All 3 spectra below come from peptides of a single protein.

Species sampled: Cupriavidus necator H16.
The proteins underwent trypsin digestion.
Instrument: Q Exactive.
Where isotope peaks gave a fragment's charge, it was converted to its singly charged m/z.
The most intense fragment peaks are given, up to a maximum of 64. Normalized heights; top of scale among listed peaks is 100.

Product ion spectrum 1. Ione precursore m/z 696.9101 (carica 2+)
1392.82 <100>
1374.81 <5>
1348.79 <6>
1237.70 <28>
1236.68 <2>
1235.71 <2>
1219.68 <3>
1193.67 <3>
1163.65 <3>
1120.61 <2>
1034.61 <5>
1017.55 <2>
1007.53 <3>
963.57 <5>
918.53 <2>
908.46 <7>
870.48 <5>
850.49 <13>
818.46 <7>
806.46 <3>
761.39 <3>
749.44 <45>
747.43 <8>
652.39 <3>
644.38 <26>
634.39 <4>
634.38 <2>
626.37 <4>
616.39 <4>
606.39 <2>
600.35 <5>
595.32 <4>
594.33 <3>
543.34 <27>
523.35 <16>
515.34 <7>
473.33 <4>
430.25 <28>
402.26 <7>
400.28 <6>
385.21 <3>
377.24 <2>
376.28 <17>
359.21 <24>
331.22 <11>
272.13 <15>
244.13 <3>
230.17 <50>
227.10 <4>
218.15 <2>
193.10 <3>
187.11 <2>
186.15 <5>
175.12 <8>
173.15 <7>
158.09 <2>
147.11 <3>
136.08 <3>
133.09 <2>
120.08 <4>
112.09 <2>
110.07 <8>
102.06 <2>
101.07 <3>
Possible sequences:
1) [+229.1629]-EALTPEFK[+229.1629], 0.99
Fragment matches:
mz,ion
1392.82,precursor
230.17,intact tag
749.44,y4
430.25,b2
543.34,b3
644.38,b4
359.21,b1
376.28,y1
523.35,y2
850.49,y5
331.22,a1
515.34,a3
402.26,a2
870.48,b6
1034.61,y7
963.57,y6
616.39,a4
227.10,int. PE
120.08,imm F
626.37,b4-H2O
652.39,y3
1017.55,b7
634.38,y3-H2O
102.06,imm E

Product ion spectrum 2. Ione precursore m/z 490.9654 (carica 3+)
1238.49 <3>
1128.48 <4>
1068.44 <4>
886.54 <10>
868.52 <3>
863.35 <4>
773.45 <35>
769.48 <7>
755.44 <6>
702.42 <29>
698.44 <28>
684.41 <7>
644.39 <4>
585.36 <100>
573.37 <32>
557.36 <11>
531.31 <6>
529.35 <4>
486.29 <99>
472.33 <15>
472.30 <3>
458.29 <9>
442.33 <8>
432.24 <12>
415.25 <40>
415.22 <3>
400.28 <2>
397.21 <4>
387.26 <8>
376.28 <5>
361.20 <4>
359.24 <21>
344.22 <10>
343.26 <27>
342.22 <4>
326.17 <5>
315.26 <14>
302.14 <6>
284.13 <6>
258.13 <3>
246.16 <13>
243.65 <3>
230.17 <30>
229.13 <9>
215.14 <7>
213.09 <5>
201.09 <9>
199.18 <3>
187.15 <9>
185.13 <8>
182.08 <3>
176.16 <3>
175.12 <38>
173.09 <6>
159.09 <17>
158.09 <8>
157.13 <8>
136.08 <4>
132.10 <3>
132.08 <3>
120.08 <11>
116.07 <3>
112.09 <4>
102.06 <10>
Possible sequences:
1) [+229.1629]-NAAVLAETLIAR, 0.99
Fragment matches:
mz,ion
585.36,b4
486.29,b3
415.25,b2
175.12,y1
773.45,y7
573.37,y5
230.17,intact tag
702.42,y6
698.44,b5
359.24,y3
472.33,y4
246.16,y2
557.36,a4
344.22,b1
102.06,imm E
886.54,y8
229.13,y2-NH3
201.09,int. AE
458.29,a3
187.15,int. TL-CO
387.26,a2
185.13,int. LA
158.09,y1-NH3
157.13,int. LA-CO
684.41,y6-H2O
769.48,b6
215.14,int. TL
302.14,int. AET
755.44,y7-H2O
284.13,int. AET-H2O
173.09,int. AE-CO
342.22,y3-NH3
112.09,imm R-NH3
415.22,int. LAET
868.52,y8-H2O

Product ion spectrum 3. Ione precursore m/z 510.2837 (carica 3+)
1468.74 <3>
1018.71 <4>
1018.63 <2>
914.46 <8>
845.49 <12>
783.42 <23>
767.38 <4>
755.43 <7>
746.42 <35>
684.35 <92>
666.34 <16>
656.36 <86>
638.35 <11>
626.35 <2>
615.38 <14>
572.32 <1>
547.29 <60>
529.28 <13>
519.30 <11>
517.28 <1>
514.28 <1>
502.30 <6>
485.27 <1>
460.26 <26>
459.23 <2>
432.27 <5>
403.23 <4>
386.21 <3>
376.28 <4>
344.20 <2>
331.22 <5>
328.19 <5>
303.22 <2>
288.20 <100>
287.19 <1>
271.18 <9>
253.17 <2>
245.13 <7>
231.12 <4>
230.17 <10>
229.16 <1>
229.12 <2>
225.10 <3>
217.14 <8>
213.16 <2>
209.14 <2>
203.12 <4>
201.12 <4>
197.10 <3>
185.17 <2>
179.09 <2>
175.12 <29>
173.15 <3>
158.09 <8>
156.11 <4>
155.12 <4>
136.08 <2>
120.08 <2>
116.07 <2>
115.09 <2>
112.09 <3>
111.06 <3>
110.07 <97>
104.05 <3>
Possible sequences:
1) [+229.1629]-TESHVMLVDLR, 0.99
Fragment matches:
mz,ion
288.20,y2
110.07,imm H
684.35,b4
656.36,a4
547.29,b3
746.42,y6
175.12,y1
460.26,b2
783.42,b5
666.34,b4-H2O
615.38,y5
529.28,b3-H2O
845.49,y7
519.30,a3
230.17,intact tag
271.18,y2-NH3
217.14,int. ML-CO
914.46,b6
158.09,y1-NH3
245.13,int. ML
755.43,a5
502.30,y4
331.22,b1
432.27,a2
328.19,y8+++
231.12,int. VM
201.12,int. DL-CO
203.12,int. VM-CO
403.23,y3
386.21,y3-NH3
225.10,int. SH
104.05,imm M
197.10,int. SH-CO
112.09,imm R-NH3
185.17,int. LV-CO
344.20,int. VML
229.12,int. DL
459.23,int. MLVD
213.16,int. LV
303.22,a1
514.28,b7++
485.27,y4-NH3

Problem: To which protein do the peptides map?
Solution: Serine hydroxymethyltransferase (glyA, Q0K7W0).

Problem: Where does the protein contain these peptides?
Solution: EALTPEFK (276-283), NAAVLAETLIAR (292-303), TESHVMLVDLR (312-322).

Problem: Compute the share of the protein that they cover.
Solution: The sequence coverage is 31 of 415 residues, equal to 7%.